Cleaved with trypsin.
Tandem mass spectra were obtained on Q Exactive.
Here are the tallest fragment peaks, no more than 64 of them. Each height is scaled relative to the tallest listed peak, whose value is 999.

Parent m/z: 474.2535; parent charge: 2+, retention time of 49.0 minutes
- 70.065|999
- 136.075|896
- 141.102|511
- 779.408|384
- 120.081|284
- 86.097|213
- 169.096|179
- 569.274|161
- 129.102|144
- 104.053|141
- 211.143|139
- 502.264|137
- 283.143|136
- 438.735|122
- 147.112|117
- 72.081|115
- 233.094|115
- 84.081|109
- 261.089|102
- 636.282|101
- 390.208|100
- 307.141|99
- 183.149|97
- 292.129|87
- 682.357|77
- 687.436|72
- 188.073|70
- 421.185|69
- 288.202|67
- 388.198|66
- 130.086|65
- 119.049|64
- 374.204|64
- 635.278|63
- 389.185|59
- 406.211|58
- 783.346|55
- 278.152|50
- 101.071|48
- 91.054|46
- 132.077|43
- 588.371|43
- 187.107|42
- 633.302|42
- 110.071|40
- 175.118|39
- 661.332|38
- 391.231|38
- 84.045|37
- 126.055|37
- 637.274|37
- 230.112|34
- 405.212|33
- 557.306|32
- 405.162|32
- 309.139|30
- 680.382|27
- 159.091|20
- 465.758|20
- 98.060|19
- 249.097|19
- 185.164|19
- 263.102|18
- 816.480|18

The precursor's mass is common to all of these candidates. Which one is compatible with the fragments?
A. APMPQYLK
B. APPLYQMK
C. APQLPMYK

B, that is, APPLYQMK. A count of matched b and y ions gives 5 for A, 9 for B and 5 for C.

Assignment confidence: near certain, 99%
Matched peaks: imm. P at 70.065 | imm. Q-NH3 at 84.045 | imm. K-NH3 at 84.081 | imm. L/I at 86.097 | imm. Q at 101.071 | imm. M at 104.053 | y1-H2O+ at 129.102 | y1-NH3+ at 130.086 | imm. Y at 136.075 | a2+ at 141.102 | y1+ at 147.112 | b2+ at 169.096 | internal PL-CO at 183.149 | internal PL at 211.143 | y2+ at 278.152 | internal YQ at 292.129 | internal PLY at 374.204 | y3-H2O+ at 388.198 | y3-NH3+ at 389.185 | y6++ at 390.208 | internal LYQ at 405.212 | y3+ at 406.211 | y7++ at 438.735 | internal PLYQ at 502.264 | y4+ at 569.274 | internal PLYQM at 633.302 | y5+ at 682.357 | y6+ at 779.408